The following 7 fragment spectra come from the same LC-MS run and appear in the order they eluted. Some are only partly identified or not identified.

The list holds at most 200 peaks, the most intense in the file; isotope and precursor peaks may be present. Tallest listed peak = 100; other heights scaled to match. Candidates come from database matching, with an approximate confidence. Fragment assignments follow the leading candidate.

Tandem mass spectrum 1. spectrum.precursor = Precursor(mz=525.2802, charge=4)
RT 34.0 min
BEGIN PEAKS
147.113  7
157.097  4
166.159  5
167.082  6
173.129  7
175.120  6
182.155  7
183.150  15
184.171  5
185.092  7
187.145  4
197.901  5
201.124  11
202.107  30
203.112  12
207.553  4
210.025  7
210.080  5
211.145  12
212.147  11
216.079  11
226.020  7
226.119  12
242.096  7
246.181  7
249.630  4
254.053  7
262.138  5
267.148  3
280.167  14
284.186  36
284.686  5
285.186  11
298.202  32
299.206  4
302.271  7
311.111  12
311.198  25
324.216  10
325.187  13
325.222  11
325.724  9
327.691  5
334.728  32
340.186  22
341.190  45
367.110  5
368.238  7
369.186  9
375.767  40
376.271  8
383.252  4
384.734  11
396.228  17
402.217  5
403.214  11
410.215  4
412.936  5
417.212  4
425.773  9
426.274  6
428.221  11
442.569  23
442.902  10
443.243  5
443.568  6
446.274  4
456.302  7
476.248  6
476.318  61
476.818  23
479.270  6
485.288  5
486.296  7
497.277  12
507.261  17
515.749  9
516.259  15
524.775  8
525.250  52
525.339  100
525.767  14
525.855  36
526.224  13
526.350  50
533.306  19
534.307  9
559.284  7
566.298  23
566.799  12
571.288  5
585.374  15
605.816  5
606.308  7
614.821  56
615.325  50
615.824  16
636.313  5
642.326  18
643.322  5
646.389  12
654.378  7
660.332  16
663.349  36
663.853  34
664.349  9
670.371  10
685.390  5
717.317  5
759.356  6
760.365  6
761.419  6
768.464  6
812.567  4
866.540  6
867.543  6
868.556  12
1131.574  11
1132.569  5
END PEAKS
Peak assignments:
| m/z | ion |
|---|---|
| 147.113 | y1 |
| 262.138 | y2 |
| 1131.574 | y9 |
| 566.298 | y9++ |
| 614.821 | y10++ |
| 410.215 | y10+++ |
| 663.349 | y11++ |
| 442.569 | y11+++ |
| 396.228 | b4 |
| 559.284 | b5 |
| 660.332 | b6 |
| 605.816 | y10-H2O++ |
| 606.308 | y10-NH3++ |
| 761.419 | y13-H2O++ |
| 642.326 | b6-H2O |
| 325.187 | int(PQV) |
| 516.259 | int(QM(+57.02)AK) |
| 442.902 | y11+++ M+1 |
| 566.799 | y9++ M+1 |
| 615.325 | y10++ M+1 |
| 615.824 | y10++ M+2 |
| 663.853 | y11++ M+1 |
| 664.349 | y11++ M+2 |
| 1132.569 | y9 M+1 |
Rank 1: APQVYTIPPPKEQM(+57.02)AKDK
Probability: 20%
Alternative assignments: APQVYTIPPPKE(+57.02)QMAKDK, probability 10%; APQVYTIPPPKEQMAK(+57.02)DK, probability 5%; anything else, probability 65%
Same sequence; the site is what is uncertain.

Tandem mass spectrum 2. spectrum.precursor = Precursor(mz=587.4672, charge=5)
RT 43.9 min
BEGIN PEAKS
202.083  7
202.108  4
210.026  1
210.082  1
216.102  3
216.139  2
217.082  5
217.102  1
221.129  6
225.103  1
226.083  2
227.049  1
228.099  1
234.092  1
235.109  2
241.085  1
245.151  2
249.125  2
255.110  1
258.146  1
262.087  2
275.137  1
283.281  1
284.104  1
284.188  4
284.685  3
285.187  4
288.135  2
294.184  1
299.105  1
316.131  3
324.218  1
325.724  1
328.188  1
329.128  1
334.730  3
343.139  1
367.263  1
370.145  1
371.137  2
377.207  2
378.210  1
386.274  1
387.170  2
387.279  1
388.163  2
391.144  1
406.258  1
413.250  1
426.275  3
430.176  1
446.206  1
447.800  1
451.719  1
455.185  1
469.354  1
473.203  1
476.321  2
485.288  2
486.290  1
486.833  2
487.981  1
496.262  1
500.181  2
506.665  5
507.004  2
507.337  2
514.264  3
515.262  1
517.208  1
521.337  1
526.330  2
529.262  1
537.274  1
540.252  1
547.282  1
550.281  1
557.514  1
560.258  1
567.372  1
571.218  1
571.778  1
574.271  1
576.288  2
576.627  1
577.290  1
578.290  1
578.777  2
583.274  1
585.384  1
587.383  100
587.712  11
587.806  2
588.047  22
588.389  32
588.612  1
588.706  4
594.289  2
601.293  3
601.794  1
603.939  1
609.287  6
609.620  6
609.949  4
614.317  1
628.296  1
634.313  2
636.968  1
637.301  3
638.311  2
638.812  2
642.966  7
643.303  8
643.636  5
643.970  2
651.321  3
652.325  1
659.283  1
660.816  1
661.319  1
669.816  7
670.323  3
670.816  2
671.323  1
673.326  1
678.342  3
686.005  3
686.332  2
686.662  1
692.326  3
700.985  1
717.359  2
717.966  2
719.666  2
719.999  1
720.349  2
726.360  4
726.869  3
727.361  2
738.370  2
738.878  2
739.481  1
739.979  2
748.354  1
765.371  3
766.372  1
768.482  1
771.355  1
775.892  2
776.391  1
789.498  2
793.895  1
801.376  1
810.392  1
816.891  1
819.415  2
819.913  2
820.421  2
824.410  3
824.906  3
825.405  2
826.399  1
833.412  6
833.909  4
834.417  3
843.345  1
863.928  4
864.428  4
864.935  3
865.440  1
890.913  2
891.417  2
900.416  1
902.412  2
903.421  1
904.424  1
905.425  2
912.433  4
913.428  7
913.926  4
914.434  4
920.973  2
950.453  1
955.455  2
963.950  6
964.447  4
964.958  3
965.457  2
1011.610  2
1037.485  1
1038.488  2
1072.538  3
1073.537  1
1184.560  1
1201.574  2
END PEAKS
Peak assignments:
| m/z | ion |
|---|---|
| 377.207 | y3 |
| 514.264 | y4 |
| 651.321 | y5 |
| 765.371 | y6 |
| 902.412 | y7 |
| 451.719 | y7++ |
| 1072.538 | y9 |
| 1201.574 | y10 |
| 601.293 | y10++ |
| 669.816 | y11++ |
| 726.360 | y12++ |
| 775.892 | y13++ |
| 833.412 | y14++ |
| 913.428 | y15++ |
| 609.287 | y15+++ |
| 963.950 | y16++ |
| 642.966 | y16+++ |
| 1037.485 | y17++ |
| 202.083 | b2 |
| 388.163 | b3 |
| 517.208 | b4 |
| 258.146 | y2-H2O |
| 496.262 | y4-H2O |
| 249.125 | y4-NH3++ |
| 1184.560 | y10-NH3 |
| 660.816 | y11-H2O++ |
| 717.359 | y12-H2O++ |
| 824.410 | y14-H2O++ |
| 904.424 | y15-H2O++ |
| 371.137 | b3-NH3 |
| 500.181 | b4-NH3 |
| 571.218 | b5-NH3 |
| 328.188 | int(S(+27.99)VL) |
| 387.170 | int(WEA) |
| 430.176 | int(NWE) |
| 378.210 | y3 M+1 |
| 601.794 | y10++ M+1 |
| 609.620 | y15+++ M+1 |
| 609.949 | y15+++ M+2 |
| 643.303 | y16+++ M+1 |
| 643.636 | y16+++ M+2 |
| 643.970 | y16+++ M+3 |
| 652.325 | y5 M+1 |
| 661.319 | y11-H2O++ M+1 |
| 670.323 | y11++ M+1 |
| 766.372 | y6 M+1 |
| 776.391 | y13++ M+1 |
| 824.906 | y14-H2O++ M+1 |
| 825.405 | y14-H2O++ M+2 |
| 833.909 | y14++ M+1 |
| 834.417 | y14++ M+2 |
| 903.421 | y7 M+1 |
| 913.926 | y15++ M+1 |
| 914.434 | y15++ M+2 |
| 964.447 | y16++ M+1 |
| 1073.537 | y9 M+1 |
Rank 1: SNWEAGNTFTC(+57.02)S(+27.99)VLHEGLHNHHTEK
Probability: 85%
Alternative assignments: anything else, probability 15%
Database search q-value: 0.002
Residues whose order the peaks leave open: S1-N2, A5-T8, G17-L18, T23-K25

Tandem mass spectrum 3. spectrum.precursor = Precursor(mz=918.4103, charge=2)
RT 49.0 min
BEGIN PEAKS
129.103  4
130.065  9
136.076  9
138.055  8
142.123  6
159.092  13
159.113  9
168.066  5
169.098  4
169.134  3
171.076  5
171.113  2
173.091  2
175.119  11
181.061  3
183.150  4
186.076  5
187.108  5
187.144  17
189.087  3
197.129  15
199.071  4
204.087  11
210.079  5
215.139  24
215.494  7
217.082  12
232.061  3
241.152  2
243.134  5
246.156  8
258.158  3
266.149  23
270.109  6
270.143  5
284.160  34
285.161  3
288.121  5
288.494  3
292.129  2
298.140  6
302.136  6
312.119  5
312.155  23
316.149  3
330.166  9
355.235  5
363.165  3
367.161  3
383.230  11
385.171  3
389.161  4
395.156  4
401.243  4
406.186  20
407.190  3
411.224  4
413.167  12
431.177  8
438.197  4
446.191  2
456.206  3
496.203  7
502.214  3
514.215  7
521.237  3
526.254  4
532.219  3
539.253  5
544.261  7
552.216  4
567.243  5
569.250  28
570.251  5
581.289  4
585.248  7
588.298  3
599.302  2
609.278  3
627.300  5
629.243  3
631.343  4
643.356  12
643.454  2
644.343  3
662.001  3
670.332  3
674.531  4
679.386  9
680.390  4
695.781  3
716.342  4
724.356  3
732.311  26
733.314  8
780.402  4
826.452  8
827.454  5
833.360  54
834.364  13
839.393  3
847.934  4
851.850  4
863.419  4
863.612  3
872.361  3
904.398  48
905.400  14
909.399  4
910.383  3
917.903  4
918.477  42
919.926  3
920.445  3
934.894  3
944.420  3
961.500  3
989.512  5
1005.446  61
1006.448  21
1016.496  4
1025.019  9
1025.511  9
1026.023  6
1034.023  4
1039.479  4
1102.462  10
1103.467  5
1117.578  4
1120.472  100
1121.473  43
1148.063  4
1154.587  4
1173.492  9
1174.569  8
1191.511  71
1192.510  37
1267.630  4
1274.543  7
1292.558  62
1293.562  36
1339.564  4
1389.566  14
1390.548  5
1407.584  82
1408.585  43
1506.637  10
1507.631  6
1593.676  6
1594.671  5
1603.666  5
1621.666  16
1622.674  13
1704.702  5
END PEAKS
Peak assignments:
| m/z | ion |
|---|---|
| 175.119 | y1 |
| 246.156 | y2 |
| 406.186 | y3 |
| 569.250 | y4 |
| 732.311 | y5 |
| 833.360 | y6 |
| 904.398 | y7 |
| 1005.446 | y8 |
| 1120.472 | y9 |
| 1191.511 | y10 |
| 1292.558 | y11 |
| 1407.584 | y12 |
| 1621.666 | y14 |
| 215.139 | b2 |
| 330.166 | b3 |
| 544.261 | b5 |
| 716.342 | b7 |
| 389.161 | y3-NH3 |
| 1102.462 | y9-H2O |
| 1173.492 | y10-H2O |
| 1274.543 | y11-H2O |
| 1389.566 | y12-H2O |
| 1390.548 | y12-NH3 |
| 695.781 | y12-NH3++ |
| 1603.666 | y14-H2O |
| 1704.702 | y15-H2O |
| 197.129 | b2-H2O |
| 312.155 | b3-H2O |
| 411.224 | b4-H2O |
| 526.254 | b5-H2O |
| 627.300 | b6-H2O |
| 187.144 | a2 |
| 909.399 | precursor-H2O++ |
| 173.091 | int(TA) |
| 189.087 | int(TS(+27.99)-CO) |
| 199.071 | int(TS(+27.99)-H2O) |
| 217.082 | int(TS(+27.99)) |
| 270.109 | int(DTA-H2O) |
| 288.121 | int(DTA) |
| 298.140 | int(TS(+27.99)V-H2O) |
| 316.149 | int(TS(+27.99)V) |
| 431.177 | int(TS(+27.99)VD) |
| 136.076 | imm. Y |
| 407.190 | y3 M+1 |
| 570.251 | y4 M+1 |
| 733.314 | y5 M+1 |
| 834.364 | y6 M+1 |
| 905.400 | y7 M+1 |
| 1006.448 | y8 M+1 |
| 1103.467 | y9-H2O M+1 |
| 1121.473 | y9 M+1 |
| 1192.510 | y10 M+1 |
| 1293.562 | y11 M+1 |
| 1408.585 | y12 M+1 |
| 1622.674 | y14 M+1 |
Rank 1: ITS(+27.99)VDTADTATYYC(+57.02)AR
Probability: 90%
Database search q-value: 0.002
Protein match: Immunoglobulin heavy variable V8-12 (Ighv8-12, A0A0G2JDE1)
Location: 103-118
Species: Mus musculus
Residues whose order the peaks leave open: I1-T2

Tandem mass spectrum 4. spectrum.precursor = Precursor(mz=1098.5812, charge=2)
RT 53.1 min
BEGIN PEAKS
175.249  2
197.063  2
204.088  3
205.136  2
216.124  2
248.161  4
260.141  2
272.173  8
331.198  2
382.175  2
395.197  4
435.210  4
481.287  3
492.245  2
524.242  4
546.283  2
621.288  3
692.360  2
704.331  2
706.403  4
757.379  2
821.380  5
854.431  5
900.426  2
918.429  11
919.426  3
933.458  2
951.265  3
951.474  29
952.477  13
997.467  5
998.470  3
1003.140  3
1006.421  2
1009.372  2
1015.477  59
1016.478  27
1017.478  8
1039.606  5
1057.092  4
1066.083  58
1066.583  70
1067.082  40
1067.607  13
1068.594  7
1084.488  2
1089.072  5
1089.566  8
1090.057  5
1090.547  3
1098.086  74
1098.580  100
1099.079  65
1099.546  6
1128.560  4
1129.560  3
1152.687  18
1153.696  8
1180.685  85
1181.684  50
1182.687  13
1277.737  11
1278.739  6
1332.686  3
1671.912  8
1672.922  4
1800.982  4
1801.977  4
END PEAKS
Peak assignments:
| m/z | ion |
|---|---|
| 248.161 | y2 |
| 395.197 | y3 |
| 524.242 | y4 |
| 821.380 | y7 |
| 918.429 | y8 |
| 1015.477 | y9 |
| 1128.560 | y10 |
| 481.287 | b5 |
| 706.403 | b7 |
| 1067.607 | b10 |
| 1180.685 | b11 |
| 1277.737 | b12 |
| 1671.912 | b16 |
| 1800.982 | b17 |
| 331.198 | y3-CH4SO |
| 757.379 | y7-CH4SO |
| 854.431 | y8-CH4SO |
| 900.426 | y8-H2O |
| 997.467 | y9-H2O |
| 1039.606 | a10 |
| 1152.687 | a11 |
| 1066.083 | precursor-CH4SO++ |
| 1089.072 | precursor-H2O++ |
| 1089.566 | precursor-NH3++ |
| 1098.086 | precursor++ |
| 492.245 | int(PPPAE) |
| 621.288 | int(PPPAEE) |
| 919.426 | y8 M+1 |
| 998.470 | y9-H2O M+1 |
| 1016.478 | y9 M+1 |
| 1017.478 | y9 M+2 |
| 1066.583 | precursor-CH4SO++ M+1 |
| 1067.082 | precursor-CH4SO++ M+2 |
| 1098.580 | precursor++ M+1 |
| 1099.079 | precursor++ M+2 |
| 1129.560 | y10 M+1 |
| 1153.696 | a11 M+1 |
| 1181.684 | b11 M+1 |
| 1182.687 | b11 M+2 |
| 1278.739 | b12 M+1 |
| 1672.922 | b16 M+1 |
| 1801.977 | b17 M+1 |
Rank 1: GPVRAPQVYVLPPPAEEM(+15.99)TK with an M+1 precursor
Probability: 90%
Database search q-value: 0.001
Residues whose order the peaks leave open: G1-A5, P6-Q7, V8-V10, P14-E16, T19-K20

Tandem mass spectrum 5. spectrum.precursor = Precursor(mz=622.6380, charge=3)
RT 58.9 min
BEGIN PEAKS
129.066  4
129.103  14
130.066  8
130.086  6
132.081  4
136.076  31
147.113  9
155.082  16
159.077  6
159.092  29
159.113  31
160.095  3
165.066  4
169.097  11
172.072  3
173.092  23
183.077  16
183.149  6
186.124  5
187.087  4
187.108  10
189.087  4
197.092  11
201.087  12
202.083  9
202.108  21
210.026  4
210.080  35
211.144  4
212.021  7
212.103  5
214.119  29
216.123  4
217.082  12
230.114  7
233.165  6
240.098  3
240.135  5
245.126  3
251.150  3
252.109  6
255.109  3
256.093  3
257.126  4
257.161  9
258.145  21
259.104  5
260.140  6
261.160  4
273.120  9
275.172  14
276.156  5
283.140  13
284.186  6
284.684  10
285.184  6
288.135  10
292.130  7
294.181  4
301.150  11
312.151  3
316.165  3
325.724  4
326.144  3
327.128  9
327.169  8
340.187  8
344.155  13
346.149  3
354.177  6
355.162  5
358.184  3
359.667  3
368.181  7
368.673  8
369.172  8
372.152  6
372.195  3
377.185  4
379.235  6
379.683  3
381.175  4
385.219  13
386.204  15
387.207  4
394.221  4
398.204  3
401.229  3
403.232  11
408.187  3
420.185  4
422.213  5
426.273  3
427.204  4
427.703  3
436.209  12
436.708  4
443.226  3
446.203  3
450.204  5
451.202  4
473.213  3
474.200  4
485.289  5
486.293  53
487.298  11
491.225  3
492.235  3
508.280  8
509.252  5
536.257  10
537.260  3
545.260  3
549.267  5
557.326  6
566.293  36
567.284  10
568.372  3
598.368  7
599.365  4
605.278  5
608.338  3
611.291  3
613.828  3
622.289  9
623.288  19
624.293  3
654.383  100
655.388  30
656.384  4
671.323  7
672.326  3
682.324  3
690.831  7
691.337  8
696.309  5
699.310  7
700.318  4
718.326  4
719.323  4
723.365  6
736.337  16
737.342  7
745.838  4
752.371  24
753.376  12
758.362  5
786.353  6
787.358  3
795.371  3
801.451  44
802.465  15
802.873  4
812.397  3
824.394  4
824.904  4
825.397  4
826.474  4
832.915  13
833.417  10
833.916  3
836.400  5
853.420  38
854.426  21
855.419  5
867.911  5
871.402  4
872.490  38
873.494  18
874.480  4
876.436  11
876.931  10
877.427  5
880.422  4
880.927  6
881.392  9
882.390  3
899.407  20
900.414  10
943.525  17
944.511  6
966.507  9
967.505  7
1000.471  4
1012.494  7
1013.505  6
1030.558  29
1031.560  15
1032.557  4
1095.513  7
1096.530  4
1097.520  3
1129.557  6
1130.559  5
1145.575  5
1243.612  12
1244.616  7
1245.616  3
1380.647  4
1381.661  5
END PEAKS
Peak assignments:
| m/z | ion |
|---|---|
| 147.113 | y1 |
| 275.172 | y2 |
| 403.232 | y3 |
| 566.293 | y4 |
| 752.371 | y5 |
| 853.420 | y6 |
| 966.507 | y7 |
| 1129.557 | y8 |
| 1243.612 | y9 |
| 690.831 | y10++ |
| 832.915 | y13++ |
| 876.436 | y14++ |
| 202.083 | b2 |
| 259.104 | b3 |
| 312.151 | b6++ |
| 129.103 | y1-H2O |
| 130.086 | y1-NH3 |
| 257.161 | y2-H2O |
| 258.145 | y2-NH3 |
| 385.219 | y3-H2O |
| 386.204 | y3-NH3 |
| 549.267 | y4-NH3 |
| 368.181 | y5-NH3++ |
| 836.400 | y6-NH3 |
| 682.324 | y10-NH3++ |
| 824.394 | y13-NH3++ |
| 867.911 | y14-NH3++ |
| 605.278 | b6-H2O |
| 420.185 | int(YQQ) |
| 422.213 | int(GNIH) |
| 451.202 | int(TWY) |
| 136.076 | imm. Y |
| 159.092 | imm. W |
| 160.095 | imm. W M+1 |
| 387.207 | y3-NH3 M+1 |
| 691.337 | y10++ M+1 |
| 753.376 | y5 M+1 |
| 833.417 | y13++ M+1 |
| 833.916 | y13++ M+2 |
| 854.426 | y6 M+1 |
| 876.931 | y14++ M+1 |
| 877.427 | y14++ M+2 |
| 967.505 | y7 M+1 |
| 1130.559 | y8 M+1 |
| 1244.616 | y9 M+1 |
| 1245.616 | y9 M+2 |
Rank 1: (+43.01)-ASGNIHNYLTWYQQK
Probability: 85%
Alternative assignments: anything else, probability 15%
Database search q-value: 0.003
Protein match: LC protein (LC, A0A0C6EL31)
Location: 45-59
Species: Mus musculus
Residues whose order the peaks leave open: N4-I5

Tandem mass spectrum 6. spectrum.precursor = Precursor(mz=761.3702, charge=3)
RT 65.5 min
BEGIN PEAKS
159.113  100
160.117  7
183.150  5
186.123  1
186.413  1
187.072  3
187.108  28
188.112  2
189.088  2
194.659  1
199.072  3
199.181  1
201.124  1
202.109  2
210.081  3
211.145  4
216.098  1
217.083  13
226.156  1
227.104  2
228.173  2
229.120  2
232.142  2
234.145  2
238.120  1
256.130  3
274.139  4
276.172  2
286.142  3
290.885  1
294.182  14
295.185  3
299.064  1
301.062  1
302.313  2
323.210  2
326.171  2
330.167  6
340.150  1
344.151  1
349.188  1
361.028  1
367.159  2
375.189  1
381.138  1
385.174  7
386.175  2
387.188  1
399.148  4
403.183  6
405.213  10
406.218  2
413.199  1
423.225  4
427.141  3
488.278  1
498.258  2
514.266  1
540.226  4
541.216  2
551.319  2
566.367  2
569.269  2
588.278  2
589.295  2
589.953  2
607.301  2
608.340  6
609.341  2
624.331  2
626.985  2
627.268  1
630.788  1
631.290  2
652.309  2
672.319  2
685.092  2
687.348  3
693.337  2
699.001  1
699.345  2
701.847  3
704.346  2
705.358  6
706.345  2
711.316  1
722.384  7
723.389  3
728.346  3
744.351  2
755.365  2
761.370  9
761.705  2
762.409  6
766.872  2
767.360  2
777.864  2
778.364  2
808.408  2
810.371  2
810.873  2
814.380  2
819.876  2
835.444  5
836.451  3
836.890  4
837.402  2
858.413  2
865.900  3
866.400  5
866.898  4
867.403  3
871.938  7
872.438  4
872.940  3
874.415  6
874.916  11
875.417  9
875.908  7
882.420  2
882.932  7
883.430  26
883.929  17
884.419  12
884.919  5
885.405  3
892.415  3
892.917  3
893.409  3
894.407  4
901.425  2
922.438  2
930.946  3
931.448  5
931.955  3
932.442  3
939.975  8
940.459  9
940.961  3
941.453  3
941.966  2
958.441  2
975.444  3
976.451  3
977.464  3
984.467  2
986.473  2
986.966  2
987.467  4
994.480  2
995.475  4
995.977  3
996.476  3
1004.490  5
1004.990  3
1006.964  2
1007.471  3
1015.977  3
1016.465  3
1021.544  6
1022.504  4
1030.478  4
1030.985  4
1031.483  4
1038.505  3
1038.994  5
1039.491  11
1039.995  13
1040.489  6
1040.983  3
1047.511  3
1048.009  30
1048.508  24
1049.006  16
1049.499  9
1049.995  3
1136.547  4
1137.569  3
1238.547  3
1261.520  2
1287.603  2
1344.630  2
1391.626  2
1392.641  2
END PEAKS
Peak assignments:
| m/z | ion |
|---|---|
| 294.182 | y2 |
| 423.225 | y3 |
| 551.319 | y4 |
| 608.340 | y5 |
| 722.384 | y6 |
| 1021.544 | y8 |
| 766.872 | y12++ |
| 871.938 | y14++ |
| 187.108 | b2 |
| 274.139 | b3 |
| 427.141 | b4 |
| 540.226 | b5 |
| 866.400 | b15++ |
| 276.172 | y2-H2O |
| 405.213 | y3-H2O |
| 705.358 | y6-NH3 |
| 1039.491 | y17-H2O++ |
| 256.130 | b3-H2O |
| 159.113 | a2 |
| 399.148 | a4 |
| 755.365 | precursor-H2O+++ |
| 761.370 | precursor+++ |
| 183.150 | int(LP-CO) |
| 186.123 | int(GK) |
| 211.145 | int(LP) |
| 607.301 | int(PIMHQ) |
| 160.117 | a2 M+1 |
| 188.112 | b2 M+1 |
| 295.185 | y2 M+1 |
| 406.218 | y3-H2O M+1 |
| 609.341 | y5 M+1 |
| 723.389 | y6 M+1 |
| 761.705 | precursor+++ M+1 |
| 866.898 | b15++ M+1 |
| 867.403 | b15++ M+2 |
| 872.438 | y14++ M+1 |
| 872.940 | y14++ M+2 |
| 1039.995 | y17-H2O++ M+1 |
| 1040.489 | y17-H2O++ M+2 |
| 1040.983 | y17-H2O++ M+3 |
Rank 1: SVSELPIMHQDWLNGKEFK, carrying an aluminium ion in place of three protons (+23.958 Da) at an undetermined site
Probability: 90%

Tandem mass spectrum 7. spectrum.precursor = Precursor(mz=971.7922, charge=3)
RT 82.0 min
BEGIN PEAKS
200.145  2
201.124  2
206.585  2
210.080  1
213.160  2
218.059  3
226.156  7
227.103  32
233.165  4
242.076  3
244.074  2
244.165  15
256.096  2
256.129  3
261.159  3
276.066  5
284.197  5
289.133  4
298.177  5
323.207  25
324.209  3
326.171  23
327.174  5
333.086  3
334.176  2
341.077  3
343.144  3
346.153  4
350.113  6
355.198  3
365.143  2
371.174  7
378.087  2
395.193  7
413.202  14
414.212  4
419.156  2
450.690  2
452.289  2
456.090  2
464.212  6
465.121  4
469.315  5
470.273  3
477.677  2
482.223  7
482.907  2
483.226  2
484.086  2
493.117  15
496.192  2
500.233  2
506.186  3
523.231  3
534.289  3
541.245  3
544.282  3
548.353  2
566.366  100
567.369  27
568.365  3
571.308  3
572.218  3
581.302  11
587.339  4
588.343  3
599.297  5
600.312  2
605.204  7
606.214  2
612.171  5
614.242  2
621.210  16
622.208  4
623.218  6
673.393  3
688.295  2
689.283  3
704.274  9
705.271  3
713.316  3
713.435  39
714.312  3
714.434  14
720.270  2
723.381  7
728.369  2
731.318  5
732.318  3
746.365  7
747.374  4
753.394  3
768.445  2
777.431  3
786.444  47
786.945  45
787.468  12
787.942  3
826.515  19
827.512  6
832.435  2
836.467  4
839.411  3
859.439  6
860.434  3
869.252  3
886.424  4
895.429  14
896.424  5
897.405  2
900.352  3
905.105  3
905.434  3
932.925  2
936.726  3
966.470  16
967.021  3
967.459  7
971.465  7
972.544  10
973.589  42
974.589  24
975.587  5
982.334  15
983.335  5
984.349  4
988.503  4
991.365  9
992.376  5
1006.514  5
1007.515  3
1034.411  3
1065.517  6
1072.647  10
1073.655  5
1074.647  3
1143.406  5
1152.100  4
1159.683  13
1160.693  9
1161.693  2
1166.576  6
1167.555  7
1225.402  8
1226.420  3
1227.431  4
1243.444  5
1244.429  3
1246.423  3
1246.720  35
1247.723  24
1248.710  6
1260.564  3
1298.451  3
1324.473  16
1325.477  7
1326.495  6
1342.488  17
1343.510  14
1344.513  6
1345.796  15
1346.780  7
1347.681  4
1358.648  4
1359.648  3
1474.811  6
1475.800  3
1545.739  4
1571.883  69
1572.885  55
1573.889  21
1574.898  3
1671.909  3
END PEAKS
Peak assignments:
| m/z | ion |
|---|---|
| 244.165 | y2 |
| 469.315 | y4 |
| 566.366 | y5 |
| 713.435 | y6 |
| 826.515 | y7 |
| 973.589 | y8 |
| 1072.647 | y9 |
| 1159.683 | y10 |
| 1246.720 | y11 |
| 1345.796 | y12 |
| 673.393 | y12++ |
| 1474.811 | y13 |
| 1571.883 | y14 |
| 786.444 | y14++ |
| 276.066 | b2 |
| 333.086 | b3 |
| 493.117 | b4 |
| 621.210 | b5 |
| 869.252 | b7 |
| 982.334 | b8 |
| 1342.488 | b11 |
| 720.270 | b12++ |
| 226.156 | y2-H2O |
| 452.289 | y4-NH3 |
| 777.431 | y14-H2O++ |
| 1225.402 | b10-H2O |
| 1324.473 | b11-H2O |
| 465.121 | a4 |
| 201.124 | int(TV) |
| 218.059 | int(C(+57.02)G) |
| 227.103 | int(PE) |
| 233.165 | int(FI-CO) |
| 261.159 | int(FI) |
| 289.133 | int(C(+57.02)K) |
| 298.177 | int(TVP) |
| 323.207 | int(PPK) |
| 326.171 | int(VPE) |
| 334.176 | int(SVF) |
| 346.153 | int(GC(+57.02)K) |
| 378.087 | int(C(+57.02)GC(+57.02)) |
| 413.202 | int(PEVS) |
| 470.273 | int(FPPK) |
| 500.233 | int(PEVSS) |
| 506.186 | int(C(+57.02)GC(+57.02)K) |
| 623.218 | int(PC(+47.98)IC(+57.02)T) |
| 324.209 | int(PPK) M+1 |
| 327.174 | int(VPE) M+1 |
| 567.369 | y5 M+1 |
| 622.208 | b5 M+1 |
| 714.434 | y6 M+1 |
| 786.945 | y14++ M+1 |
| 827.512 | y7 M+1 |
| 974.589 | y8 M+1 |
| 975.587 | y8 M+2 |
| 983.335 | b8 M+1 |
| 1073.655 | y9 M+1 |
| 1160.693 | y10 M+1 |
| 1161.693 | y10 M+2 |
| 1247.723 | y11 M+1 |
| 1325.477 | b11-H2O M+1 |
| 1572.885 | y14 M+1 |
| 1573.889 | y14 M+2 |
| 1574.898 | y14 M+3 |
Rank 1: DC(+57.02)GC(+57.02)KPC(+47.98)IC(+57.02)TVPEVSSVFIFPPKPK
Probability: 85%
Alternative assignments: anything else, probability 15%
Residues whose order the peaks leave open: D1-C2, P6-C7, C9-V11, P22-K23, P24-K25

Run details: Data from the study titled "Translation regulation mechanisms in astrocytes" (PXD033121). Derived from Mus musculus. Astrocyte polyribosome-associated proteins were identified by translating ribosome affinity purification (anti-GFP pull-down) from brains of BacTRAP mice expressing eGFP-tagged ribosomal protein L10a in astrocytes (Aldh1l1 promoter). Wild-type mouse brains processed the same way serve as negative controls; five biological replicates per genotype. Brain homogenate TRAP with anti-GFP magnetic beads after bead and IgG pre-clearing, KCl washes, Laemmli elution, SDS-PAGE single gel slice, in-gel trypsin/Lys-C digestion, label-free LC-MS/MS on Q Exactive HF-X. Protein cleavage by trypsin. The technique used to fragment the peptides was HCD.